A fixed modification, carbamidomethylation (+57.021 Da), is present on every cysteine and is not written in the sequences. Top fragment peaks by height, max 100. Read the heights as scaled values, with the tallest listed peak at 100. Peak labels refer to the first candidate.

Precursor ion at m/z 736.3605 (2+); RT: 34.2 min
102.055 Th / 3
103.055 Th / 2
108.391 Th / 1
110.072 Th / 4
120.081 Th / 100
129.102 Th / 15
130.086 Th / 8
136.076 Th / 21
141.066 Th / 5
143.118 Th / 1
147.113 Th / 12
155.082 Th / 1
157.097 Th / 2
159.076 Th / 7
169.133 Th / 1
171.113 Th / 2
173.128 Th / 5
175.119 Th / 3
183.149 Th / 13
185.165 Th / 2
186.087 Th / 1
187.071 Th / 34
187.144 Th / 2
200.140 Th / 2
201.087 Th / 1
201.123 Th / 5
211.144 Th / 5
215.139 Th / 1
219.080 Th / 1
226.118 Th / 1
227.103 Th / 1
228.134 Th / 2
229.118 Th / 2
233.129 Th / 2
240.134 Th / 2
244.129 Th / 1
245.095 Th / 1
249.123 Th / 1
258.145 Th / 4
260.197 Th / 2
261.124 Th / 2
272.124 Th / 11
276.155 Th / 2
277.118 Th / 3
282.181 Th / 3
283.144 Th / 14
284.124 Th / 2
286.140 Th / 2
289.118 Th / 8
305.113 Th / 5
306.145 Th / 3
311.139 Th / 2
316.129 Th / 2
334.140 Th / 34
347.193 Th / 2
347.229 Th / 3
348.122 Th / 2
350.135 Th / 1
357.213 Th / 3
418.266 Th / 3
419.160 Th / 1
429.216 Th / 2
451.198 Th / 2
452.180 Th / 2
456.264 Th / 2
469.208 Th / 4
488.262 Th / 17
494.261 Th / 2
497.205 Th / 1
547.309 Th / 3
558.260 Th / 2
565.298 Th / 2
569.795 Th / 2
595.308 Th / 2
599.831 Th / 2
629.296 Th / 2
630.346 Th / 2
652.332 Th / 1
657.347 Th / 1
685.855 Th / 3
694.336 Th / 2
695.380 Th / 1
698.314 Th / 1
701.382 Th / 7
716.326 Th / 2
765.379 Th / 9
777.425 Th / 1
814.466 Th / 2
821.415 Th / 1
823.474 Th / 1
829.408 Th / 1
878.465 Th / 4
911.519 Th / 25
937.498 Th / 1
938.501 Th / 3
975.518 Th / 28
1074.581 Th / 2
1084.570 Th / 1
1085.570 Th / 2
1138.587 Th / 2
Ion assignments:
147.113: y1 +K
260.197: y2 +L
347.229: y3 +S
418.266: y4 +A
547.309: y5 +E
765.379: y7 +AM[Oxidation]
878.465: y8 +I
975.518: y9 +P
488.262: y9++
1138.587: y10 +Y
569.795: y10++
187.071: b2 +GE
334.140: b3 +F
497.205: b4 +Y
129.102: y1-H2O
130.086: y1-NH3
630.346: y6-CH4SO
701.382: y7-CH4SO
814.466: y8-CH4SO
911.519: y9-CH4SO
456.264: y9-CH4SO++
1074.581: y10-CH4SO
316.129: b3-H2O
159.076: a2
306.145: a3
469.208: a4
173.128: SL-CO internal
183.149: PI-CO internal
201.087: EA internal
201.123: SL internal
211.144: PI internal
219.080: AM[Oxidation] internal
233.129: YP-CO internal
249.123: EF-CO internal
261.124: YP internal
277.118: EF internal
282.181: PIA internal
283.144: FY-CO internal
311.139: FY internal
348.122: AM[Oxidation]E internal
419.160: AM[Oxidation]EA internal
429.216: PIAM[Oxidation] internal
558.260: PIAM[Oxidation]E internal
629.296: PIAM[Oxidation]EA internal
102.055: imm. E
120.081: imm. F
136.076: imm. Y
Peptide candidates:
1) GEFYPIAM[Oxidation]EASLK: very strong
Modified residues: oxidation on M8; Molecular formula: C67H102N14O21S; Monoisotopic mass: 1470.7065 Da; Intensity explained: 78%; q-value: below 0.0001; Measured neutral mass: 1470.706 Da
Likely interfering peptide: VGDLFDKVTFAEK [z=2] - b2 157.097, b3 272.124, y2 276.155, y3 347.193, y4 494.261, y5 595.308, y8 937.498, y9 1084.570

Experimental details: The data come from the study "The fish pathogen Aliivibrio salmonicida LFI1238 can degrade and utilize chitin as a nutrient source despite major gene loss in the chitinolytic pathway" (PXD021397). organism=Aliivibrio salmonicida LFI1238. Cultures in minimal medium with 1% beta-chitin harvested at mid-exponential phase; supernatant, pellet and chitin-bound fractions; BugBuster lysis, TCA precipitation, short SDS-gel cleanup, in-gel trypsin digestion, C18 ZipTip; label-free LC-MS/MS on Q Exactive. The sample: strain: LFI1238; medium: minimal medium with 1% beta-chitin as sole carbon source; time: mid-exponential phase. Digest: trypsin. Fragmentation by HCD; spectra measured on Q Exactive.